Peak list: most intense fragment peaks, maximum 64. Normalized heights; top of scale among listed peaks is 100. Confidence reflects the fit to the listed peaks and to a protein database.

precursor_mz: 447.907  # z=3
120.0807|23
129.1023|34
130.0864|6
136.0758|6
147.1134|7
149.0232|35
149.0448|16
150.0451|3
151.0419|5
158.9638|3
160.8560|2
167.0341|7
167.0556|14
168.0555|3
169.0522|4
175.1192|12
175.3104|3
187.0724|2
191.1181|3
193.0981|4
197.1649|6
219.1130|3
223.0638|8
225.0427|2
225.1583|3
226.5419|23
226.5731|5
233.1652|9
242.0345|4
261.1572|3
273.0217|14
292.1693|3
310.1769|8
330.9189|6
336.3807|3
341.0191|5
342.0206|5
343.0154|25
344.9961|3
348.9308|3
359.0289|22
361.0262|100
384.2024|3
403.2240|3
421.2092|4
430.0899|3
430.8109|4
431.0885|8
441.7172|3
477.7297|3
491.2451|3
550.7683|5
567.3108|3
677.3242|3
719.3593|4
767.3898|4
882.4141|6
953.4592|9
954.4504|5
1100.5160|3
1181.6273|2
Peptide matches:
#1 KLFADAEKEYK	very high, 99%
Chemical formula: C62H96N14O19; Calculated mass: 1340.6976 Da
Ions assigned: 147.1134 (y1), 310.1769 (y2), 567.3108 (y4), 767.3898 (y6), 384.2024 (y6²⁺), 882.4141 (y7), 441.7172 (y7²⁺), 953.4592 (y8), 1100.5160 (y9), 550.7683 (y9²⁺), 129.1023 (y1-H2O), 130.0864 (y1-NH3), 421.2092 (y3-H2O), 225.1583 (b2-NH3), 120.0807 (imm. F), 136.0758 (imm. Y)

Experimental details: The specimen is from Fomitopsis pinicola. Digestion protease: trypsin. Mass spectrometer: Orbitrap Exploris 480.